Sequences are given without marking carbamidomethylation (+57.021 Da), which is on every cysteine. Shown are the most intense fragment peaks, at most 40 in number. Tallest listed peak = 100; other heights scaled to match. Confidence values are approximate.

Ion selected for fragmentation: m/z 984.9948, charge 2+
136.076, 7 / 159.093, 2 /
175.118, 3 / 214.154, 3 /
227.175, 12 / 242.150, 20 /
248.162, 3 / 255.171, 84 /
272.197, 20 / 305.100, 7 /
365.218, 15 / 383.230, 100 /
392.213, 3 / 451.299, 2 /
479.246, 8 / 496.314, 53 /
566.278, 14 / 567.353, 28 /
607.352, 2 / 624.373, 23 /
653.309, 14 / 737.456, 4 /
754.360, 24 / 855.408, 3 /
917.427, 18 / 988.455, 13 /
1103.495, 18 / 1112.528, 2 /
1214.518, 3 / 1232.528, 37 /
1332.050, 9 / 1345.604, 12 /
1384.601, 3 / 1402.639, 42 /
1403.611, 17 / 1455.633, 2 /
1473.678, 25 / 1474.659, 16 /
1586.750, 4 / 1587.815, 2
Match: [Formyl]-LLQLAGIEDAYTSSSGSTK - 0.80
Neutral mass: 1967.975 Da
Peaks accounted for:
ion	m/z
immonium Y	136.076
int. LQ-CO	214.154
a2	227.175
int. LQ	242.150
y2	248.162
b2	255.171
b3-H2O	365.218
b3	383.230
y4	392.213
y5	479.246
b4	496.314
y6	566.278
b5	567.353
b6-NH3	607.352
b6	624.373
y7	653.309
b7	737.456
y8	754.360
y9	917.427
y10	988.455
y11	1103.495
y12-H2O	1214.518
y12	1232.528
y13	1345.604
y14-H2O	1384.601
y14	1402.639
y15	1473.678
y16	1586.750

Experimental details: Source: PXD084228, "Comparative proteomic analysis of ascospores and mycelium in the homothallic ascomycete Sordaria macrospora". organism=Sordaria macrospora. Conditions of this sample: genotype: wild type; medium: SWG medium. enzyme=trypsin. MS2 spectra: HCD, acquired on Q Exactive HF.